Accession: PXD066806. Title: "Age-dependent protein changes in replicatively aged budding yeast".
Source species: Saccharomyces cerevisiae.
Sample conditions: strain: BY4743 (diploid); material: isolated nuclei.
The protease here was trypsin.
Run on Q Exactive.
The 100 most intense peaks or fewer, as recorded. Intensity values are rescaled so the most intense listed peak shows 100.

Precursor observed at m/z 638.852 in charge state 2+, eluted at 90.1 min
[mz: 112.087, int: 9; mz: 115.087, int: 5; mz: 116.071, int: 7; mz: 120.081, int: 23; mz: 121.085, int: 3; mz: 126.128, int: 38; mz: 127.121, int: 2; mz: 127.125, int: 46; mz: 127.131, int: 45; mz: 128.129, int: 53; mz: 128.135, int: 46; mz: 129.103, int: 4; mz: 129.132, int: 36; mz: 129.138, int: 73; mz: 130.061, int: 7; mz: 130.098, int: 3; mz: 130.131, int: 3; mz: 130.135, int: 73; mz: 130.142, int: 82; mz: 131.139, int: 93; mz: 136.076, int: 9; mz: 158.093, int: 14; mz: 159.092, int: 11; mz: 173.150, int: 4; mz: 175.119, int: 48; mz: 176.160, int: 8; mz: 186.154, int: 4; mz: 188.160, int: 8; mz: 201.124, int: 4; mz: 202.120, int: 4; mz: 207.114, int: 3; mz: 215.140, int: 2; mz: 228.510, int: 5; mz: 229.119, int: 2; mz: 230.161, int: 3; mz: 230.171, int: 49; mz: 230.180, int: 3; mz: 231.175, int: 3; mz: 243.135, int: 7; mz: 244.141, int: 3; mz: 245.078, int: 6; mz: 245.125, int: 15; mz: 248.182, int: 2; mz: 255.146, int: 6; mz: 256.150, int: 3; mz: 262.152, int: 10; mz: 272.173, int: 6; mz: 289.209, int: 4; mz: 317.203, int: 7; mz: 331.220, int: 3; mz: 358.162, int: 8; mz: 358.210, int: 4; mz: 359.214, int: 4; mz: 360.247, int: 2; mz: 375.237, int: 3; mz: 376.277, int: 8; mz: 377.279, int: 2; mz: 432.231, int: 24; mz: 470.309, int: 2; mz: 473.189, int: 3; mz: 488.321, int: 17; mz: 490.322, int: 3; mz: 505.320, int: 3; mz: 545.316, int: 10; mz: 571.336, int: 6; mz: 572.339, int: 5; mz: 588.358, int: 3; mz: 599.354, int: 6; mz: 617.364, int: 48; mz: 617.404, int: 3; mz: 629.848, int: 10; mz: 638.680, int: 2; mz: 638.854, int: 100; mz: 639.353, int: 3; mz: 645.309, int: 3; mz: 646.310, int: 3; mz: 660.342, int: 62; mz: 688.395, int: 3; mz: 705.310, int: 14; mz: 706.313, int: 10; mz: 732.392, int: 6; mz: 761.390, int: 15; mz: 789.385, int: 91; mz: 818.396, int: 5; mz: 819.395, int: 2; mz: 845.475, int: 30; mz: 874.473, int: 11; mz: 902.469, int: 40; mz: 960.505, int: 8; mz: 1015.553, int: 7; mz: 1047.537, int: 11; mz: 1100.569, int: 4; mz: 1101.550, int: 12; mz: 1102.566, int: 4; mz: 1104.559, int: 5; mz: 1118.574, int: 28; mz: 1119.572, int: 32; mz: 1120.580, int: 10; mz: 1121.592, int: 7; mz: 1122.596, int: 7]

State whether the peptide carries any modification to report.
Yes, record a TMT 6/10/11-plex tag on the N-terminus.

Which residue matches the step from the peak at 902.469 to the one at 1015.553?
Peak-to-peak difference 113.084; matches leucine or isoleucine (L/I), residue mass 113.084.

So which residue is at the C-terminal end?
Residue: arginine (R).

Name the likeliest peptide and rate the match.
[TMT6plex]-SDLDELISR
ID confidence: almost certain

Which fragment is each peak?
638.854 = p^2+, 131.139 = reporter ion, 789.385 = b5, 130.142 = reporter ion, 130.135 = reporter ion, 129.138 = reporter ion, 660.342 = b4, 128.129 = reporter ion, 230.171 = whole tag, 617.364 = y5, 175.119 = y1, 127.125 = reporter ion, 128.135 = reporter ion, 127.131 = reporter ion, 902.469 = b6, 126.128 = reporter ion, 129.132 = reporter ion, 845.475 = y7, 432.231 = b2, 488.321 = y4, 761.390 = a5, 245.125 = y2-NH3, 158.093 = y1-NH3, 874.473 = a6, 545.316 = b3, 629.848 = p-H2O^2+, 262.152 = y2, 112.087 = immonium R-NH3, 358.162 = int. LDE, 960.505 = y8, 317.203 = b1, 243.135 = int. EL, 1015.553 = b7, 599.354 = y5-H2O, 245.078 = int. DE, 732.392 = y6, 289.209 = a1, 358.210 = y3-NH3, 201.124 = int. IS, 639.353 = p^2+ 13C, 231.175 = whole tag 13C, 473.189 = int. DLDE, 130.131 = reporter ion, 375.237 = y3, 244.141 = y2-H2O, 229.119 = int. DL, 127.121 = reporter ion, 215.140 = int. EL-CO, 470.309 = y4-H2O

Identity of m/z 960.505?
The m/z 960.505 peak is y8, meaning the last 8 residues (DLDELISR), charge 1+.